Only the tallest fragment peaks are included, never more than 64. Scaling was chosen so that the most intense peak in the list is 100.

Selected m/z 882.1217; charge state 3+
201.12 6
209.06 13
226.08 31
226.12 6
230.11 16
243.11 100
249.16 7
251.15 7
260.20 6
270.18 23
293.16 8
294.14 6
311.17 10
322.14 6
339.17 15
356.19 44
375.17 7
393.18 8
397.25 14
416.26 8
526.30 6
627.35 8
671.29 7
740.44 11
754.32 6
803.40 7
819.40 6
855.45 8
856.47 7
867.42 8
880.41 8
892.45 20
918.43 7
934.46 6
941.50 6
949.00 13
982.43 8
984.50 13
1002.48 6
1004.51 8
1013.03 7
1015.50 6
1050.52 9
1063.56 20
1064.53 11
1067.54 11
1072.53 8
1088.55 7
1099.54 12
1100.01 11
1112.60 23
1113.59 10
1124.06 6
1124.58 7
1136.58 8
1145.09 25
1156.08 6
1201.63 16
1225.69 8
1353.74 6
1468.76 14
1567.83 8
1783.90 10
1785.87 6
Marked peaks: 260.20 = y_2 | 397.25 = y_3 | 526.30 = y_4 | 627.35 = y_5 | 740.44 = y_6 | 855.45 = y_7 | 984.50 = y_8 | 1112.60 = y_9 | 1225.69 = y_10 | 1353.74 = y_11 | 1468.76 = y_12 | 1567.83 = y_13 | 1783.90 = y_15 | 892.45 = y_15^2 | 949.00 = y_16^2 | 1013.03 = y_17^2 | 1063.56 = y_18^2 | 1145.09 = y_19^2 | 1201.63 = y_20^2 | 243.11 = b_2 | 356.19 = b_3 | 1004.51 = y_17-NH3^2 | 1136.58 = y_19-NH3^2 | 226.08 = b_2-NH3 | 339.17 = b_3-NH3 | 251.15 = int(HI) | 375.17 = int(YTQ-H2O) | 393.18 = int(YTQ)
Ranking:
1) NQIYTQLSEVDQIKEDLTEHIK 0.99
Formula: C115H186N30O41; Monoisotopic mass: 2643.3392 Da; Mass error: +1.5 ppm; Intensity explained: 61%; Measured neutral mass: 2643.343 Da; Residues whose order the peaks leave open: N1-Q2, S8-E9, I21-K22

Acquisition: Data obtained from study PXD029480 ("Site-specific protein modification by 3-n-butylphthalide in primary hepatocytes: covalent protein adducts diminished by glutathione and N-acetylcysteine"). Source organism: Rattus norvegicus. Primary rat hepatocyte proteins digested and analysed by LC-MS/MS on a Q Exactive HF-X to identify 3-OH-NBP-modified Cys, Lys and Ser sites. Enzymatic digestion was performed using trypsin. The spectra were recorded on Q Exactive HF-X.